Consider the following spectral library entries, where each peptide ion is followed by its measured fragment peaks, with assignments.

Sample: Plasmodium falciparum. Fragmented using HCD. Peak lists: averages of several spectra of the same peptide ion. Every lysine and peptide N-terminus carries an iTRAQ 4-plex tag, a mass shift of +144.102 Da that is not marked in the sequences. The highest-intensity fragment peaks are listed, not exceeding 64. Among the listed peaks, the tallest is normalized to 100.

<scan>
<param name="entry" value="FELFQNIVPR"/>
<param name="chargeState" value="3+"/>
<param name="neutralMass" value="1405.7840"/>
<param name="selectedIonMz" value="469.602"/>
<mz>101.071 102.055 110.072 123.117 129.103 130.066 132.102 133.061 133.087 136.076 140.083 145.109 145.114 156.077 158.093 165.103 166.087 175.120 183.114 185.166 197.129 200.141 210.186 212.140 226.083 228.135 229.193 232.113 245.094 246.194 249.161 255.147 258.195 263.104 264.185 272.173 291.216 292.180 294.146 311.173 351.303 354.215 371.242 371.280 393.227 404.301 406.244 421.223 484.327 506.313 532.303 534.308 569.309 581.344 598.370 614.382 653.382 681.377 692.377 698.408 709.404 726.429 727.469 809.437</mz>
<rel>18 8 8 4 4 4 4 4 5 30 5 19 3 13 5 3 5 39 4 4 3 11 4 4 5 9 7 4 31 4 3 35 9 52 5 57 100 16 7 5 26 4 47 7 6 43 15 62 22 19 4 93 19 12 37 31 8 16 9 3 13 5 3 6</rel>
<annotation>"Q immonium" "E immonium" "" "" "" "" "" "" "" "" "" "cleaved tag" "" "" "y(1)-NH3+" "" "" "y(1)+" "" "" "internal VP" "internal NI-CO" "" "" "" "internal NI" "" "" "" "" "" "y(2)-NH3+" "" "" "a(1)+" "y(2)+" "" "b(1)+" "" "" "" "y(3)-NH3+" "y(3)+" "" "a(2)+" "" "" "b(2)+" "y(4)+" "a(3)+" "" "b(3)+" "" "y(5)-NH3+" "y(5)+" "" "a(4)+" "b(4)+" "" "" "y(6)-NH3+" "y(6)+" "" "b(5)+"</annotation>
</scan>
Probability correct: 99%

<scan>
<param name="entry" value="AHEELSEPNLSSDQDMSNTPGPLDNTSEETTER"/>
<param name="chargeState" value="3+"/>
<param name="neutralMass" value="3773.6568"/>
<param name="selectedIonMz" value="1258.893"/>
<mz>110.072 129.103 136.076 145.109 155.082 167.082 175.120 183.150 184.073 202.083 212.068 212.104 216.099 229.094 230.079 244.094 252.135 267.110 291.216 303.132 304.163 325.189 326.172 337.225 353.207 359.121 365.220 383.195 396.153 404.302 405.211 405.260 446.154 480.247 482.251 506.260 533.187 576.279 583.300 611.294 635.302 696.322 696.382 724.379 764.346 773.359 793.400 811.411 851.378 857.367 912.459 922.444 940.454 952.426 1049.444 1066.470 1151.549 1164.478 1181.496 1264.635 1391.633 1448.654 1528.696 1545.711</mz>
<rel>22 8 15 17 17 8 40 17 7 10 9 32 15 19 14 19 9 12 68 9 10 13 15 12 29 11 9 7 9 12 14 11 9 23 45 32 8 11 11 100 25 15 11 84 20 41 47 30 37 14 10 63 81 25 12 67 17 8 41 15 18 18 8 61</rel>
<annotation>"H immonium" "" "" "cleaved tag" "internal PG" "" "y(1)+" "" "internal SN-H2O" "internal SN" "" "internal PN" "internal NT" "" "internal DN" "internal DQ" "internal PGP" "internal HE" "" "internal SNT" "y(2)+" "internal PNL" "internal PLD" "" "b(2)+" "internal DQD" "internal PGPL" "internal GPLD" "internal HEE" "" "y(3)+" "" "internal SDQD" "internal PGPLD" "b(3)+" "y(4)+" "" "b(9)++" "a(4)+" "b(4)+" "y(5)+" "y(12)++" "a(5)+" "b(5)+" "y(6)+" "y(14)++" "b(6)-H2O+" "b(6)+" "y(7)+" "" "a(7)+" "b(7)-H2O+" "b(7)+" "y(8)+" "y(9)-NH3+" "y(9)+" "b(9)+" "y(10)-NH3+" "y(10)+" "b(10)+" "y(12)+" "y(13)+" "y(14)-NH3+" "y(14)+"</annotation>
</scan>
Probability correct: 99%

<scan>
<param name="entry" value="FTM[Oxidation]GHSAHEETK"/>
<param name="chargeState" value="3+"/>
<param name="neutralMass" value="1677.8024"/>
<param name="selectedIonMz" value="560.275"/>
<mz>110.071 145.108 163.119 209.103 267.108 291.215 321.678 335.675 348.237 353.677 370.186 376.196 392.263 394.207 402.185 402.246 404.299 411.190 429.726 451.246 469.241 473.242 483.238 501.241 503.295 515.239 521.306 532.604 532.938 538.274 538.608 538.942 541.771 547.760 552.290 553.937 554.271 570.282 579.759 597.282 598.792 611.801 612.283 632.338 640.803 642.348 650.348 662.324 670.344 694.322 726.852 735.859 739.364 757.376 767.855 787.406 803.361 810.400 821.373 828.414 858.445 874.399 892.412 945.476</mz>
<rel>27 10 5 4 4 22 6 4 3 10 4 3 26 27 5 4 7 6 6 21 7 6 4 8 14 5 26 3 20 6 13 100 3 6 8 3 14 5 5 4 7 4 3 13 6 5 47 9 4 4 5 18 4 6 8 18 4 5 4 4 8 4 5 5</rel>
<annotation>"H immonium" "cleaved tag" "" "internal AH" "internal HE" "y(1)+" "" "" "" "" "" "" "y(2)+" "y(5)++" "b(6)-H2O++" "" "" "b(6)++" "y(6)++" "" "" "y(7)++" "" "" "y(3)-H2O+" "b(8)++" "y(3)+" "" "" "" "" "precursor-CH4SO+++" "y(8)++" "" "" "" "precursor-H2O+++" "y(9)++" "b(9)++" "b(4)+" "" "" "" "y(4)-H2O+" "" "" "y(4)+" "y(11)-CH4SO++" "b(5)-CH4SO+" "y(11)++" "" "" "" "b(6)-CH4SO+" "" "y(5)+" "b(6)-H2O+" "" "b(6)+" "b(7)-CH4SO+" "y(6)+" "b(7)-H2O+" "b(7)+" "y(7)+"</annotation>
</scan>
Probability correct: 99%